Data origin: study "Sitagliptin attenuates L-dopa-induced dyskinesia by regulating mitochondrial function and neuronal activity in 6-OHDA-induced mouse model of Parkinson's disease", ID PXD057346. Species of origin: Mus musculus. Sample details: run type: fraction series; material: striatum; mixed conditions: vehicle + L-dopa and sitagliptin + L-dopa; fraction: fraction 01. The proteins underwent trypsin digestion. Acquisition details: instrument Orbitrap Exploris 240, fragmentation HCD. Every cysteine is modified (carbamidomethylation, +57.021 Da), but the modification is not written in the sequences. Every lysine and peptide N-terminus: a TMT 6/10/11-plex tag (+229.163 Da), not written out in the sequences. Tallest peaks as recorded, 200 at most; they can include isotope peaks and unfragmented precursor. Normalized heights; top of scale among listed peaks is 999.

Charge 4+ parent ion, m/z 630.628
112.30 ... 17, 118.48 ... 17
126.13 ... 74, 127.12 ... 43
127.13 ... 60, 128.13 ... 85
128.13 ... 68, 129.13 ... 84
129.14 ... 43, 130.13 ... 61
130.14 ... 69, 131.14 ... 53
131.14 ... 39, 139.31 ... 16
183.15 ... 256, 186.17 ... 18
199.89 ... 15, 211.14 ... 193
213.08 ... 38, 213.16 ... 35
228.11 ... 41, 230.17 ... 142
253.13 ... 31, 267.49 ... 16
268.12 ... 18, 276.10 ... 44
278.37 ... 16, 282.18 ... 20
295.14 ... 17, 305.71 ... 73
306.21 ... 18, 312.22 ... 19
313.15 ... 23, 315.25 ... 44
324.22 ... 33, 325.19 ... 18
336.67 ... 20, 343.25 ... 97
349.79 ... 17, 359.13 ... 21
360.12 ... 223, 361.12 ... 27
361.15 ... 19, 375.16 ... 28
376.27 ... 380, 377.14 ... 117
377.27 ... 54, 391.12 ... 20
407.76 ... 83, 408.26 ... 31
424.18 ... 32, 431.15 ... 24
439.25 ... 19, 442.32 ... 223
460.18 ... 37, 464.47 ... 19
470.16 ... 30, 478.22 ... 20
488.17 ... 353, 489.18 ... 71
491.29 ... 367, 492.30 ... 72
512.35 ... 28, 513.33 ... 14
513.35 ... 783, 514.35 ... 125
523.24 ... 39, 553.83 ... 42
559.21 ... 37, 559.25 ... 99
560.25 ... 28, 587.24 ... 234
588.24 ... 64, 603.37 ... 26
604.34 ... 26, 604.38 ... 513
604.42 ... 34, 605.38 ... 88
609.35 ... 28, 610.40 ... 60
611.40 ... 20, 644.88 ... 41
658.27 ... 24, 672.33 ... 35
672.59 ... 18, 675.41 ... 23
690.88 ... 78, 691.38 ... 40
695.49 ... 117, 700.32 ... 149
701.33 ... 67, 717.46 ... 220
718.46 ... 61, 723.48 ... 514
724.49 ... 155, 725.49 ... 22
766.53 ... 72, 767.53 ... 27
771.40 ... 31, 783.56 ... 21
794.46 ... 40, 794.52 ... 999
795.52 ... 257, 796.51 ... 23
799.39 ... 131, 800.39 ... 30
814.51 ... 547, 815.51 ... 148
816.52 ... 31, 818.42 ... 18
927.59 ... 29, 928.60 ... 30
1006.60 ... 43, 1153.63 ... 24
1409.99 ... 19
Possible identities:
* LVAPLAPDM[Oxidation]QVLVIPLLDK	0.99
Mods: oxidation on M9; Theoretical neutral mass: 2518.5214 Da; Matched intensity: 84%; Cleavages seen: 14 of 18; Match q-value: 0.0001
Annotated peaks:
126.13  reporter
127.12  reporter
127.13  reporter
128.13  reporter
128.13  reporter
129.13  reporter
129.14  reporter
130.13  reporter
130.14  reporter
131.14  reporter
131.14  reporter
183.15  PL-28 internal
211.14  PL internal
213.08  PD internal
213.16  VL internal
230.17  intact tag
276.10  M[Oxidation]Q internal
282.18  APL internal
312.22  VLV internal
315.25  a1
324.22  IPL internal
343.25  b1
360.12  PDM[Oxidation] internal
361.12  PDM[Oxidation] internal 13C
375.16  M[Oxidation]QV internal
376.27  y1
377.27  y1 13C
391.12  DM[Oxidation]Q internal
407.76  y5(2+)
408.26  y5(2+) 13C
431.15  APDM[Oxidation] internal
439.25  PLLD internal
442.32  b2
488.17  PDM[Oxidation]Q internal
489.18  PDM[Oxidation]Q internal 13C
491.29  y2
492.30  y2 13C
513.35  b3
514.35  b3 13C
587.24  PDM[Oxidation]QV internal
588.24  PDM[Oxidation]QV internal 13C
604.38  y3
605.38  y3 13C
610.40  b4
611.40  b4 13C
695.49  a5
700.32  PDM[Oxidation]QVL internal
701.33  PDM[Oxidation]QVL internal 13C
717.46  y4
718.46  y4 13C
723.48  b5
724.49  b5 13C
725.49  b5 13C2
766.53  a6
767.53  a6 13C
794.52  b6
795.52  b6 13C
814.51  y5
815.51  y5 13C
816.52  y5 13C2
927.59  y6
928.60  y6 13C
1006.60  b8
1153.63  b9